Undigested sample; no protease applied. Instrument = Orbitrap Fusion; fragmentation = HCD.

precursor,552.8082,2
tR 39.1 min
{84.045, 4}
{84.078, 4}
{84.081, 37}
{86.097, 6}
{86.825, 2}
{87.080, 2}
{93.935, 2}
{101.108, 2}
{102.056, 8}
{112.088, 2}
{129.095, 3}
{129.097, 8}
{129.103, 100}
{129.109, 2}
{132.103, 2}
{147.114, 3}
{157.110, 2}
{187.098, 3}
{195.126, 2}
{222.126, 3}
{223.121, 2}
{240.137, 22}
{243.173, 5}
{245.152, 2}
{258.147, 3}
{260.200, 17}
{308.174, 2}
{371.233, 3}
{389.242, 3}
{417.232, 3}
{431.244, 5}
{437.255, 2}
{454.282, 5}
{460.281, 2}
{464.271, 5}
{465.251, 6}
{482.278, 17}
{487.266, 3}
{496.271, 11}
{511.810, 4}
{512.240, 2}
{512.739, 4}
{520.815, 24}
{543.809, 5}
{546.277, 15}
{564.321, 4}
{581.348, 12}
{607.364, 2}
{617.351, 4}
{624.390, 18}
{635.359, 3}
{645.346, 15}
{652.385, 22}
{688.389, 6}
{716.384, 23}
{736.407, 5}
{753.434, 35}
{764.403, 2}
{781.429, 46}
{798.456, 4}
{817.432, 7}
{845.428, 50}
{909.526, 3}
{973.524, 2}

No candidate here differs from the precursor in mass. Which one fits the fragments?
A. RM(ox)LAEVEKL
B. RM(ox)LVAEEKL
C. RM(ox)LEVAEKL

RM(ox)LEVAEKL, option C. Looking at matched b and y ions, we get 10 for A, 9 for B and 12 for C.

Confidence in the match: very high
Peak assignments:
m/z 84.05: imm. E-H2O
m/z 84.08: imm. K-NH3
m/z 86.10: imm. L/I
m/z 101.11: imm. K
m/z 102.06: imm. E
m/z 112.09: imm. R-NH3
m/z 132.10: y1
m/z 243.17: y2-NH3
m/z 260.20: y2
m/z 371.23: y3-H2O
m/z 389.24: y3
m/z 417.23: b3
m/z 460.28: y4
m/z 482.28: b4-CH4SO
m/z 487.27: b8 2+
m/z 520.82: precursor-CH4SO 2+
m/z 543.81: precursor-H2O 2+
m/z 546.28: b4
m/z 581.35: b5-CH4SO
m/z 617.35: a5
m/z 645.35: b5
m/z 652.39: b6-CH4SO
m/z 688.39: y6
m/z 716.38: b6
m/z 781.43: b7-CH4SO
m/z 817.43: a7
m/z 845.43: b7
m/z 909.53: b8-CH4SO
m/z 973.52: b8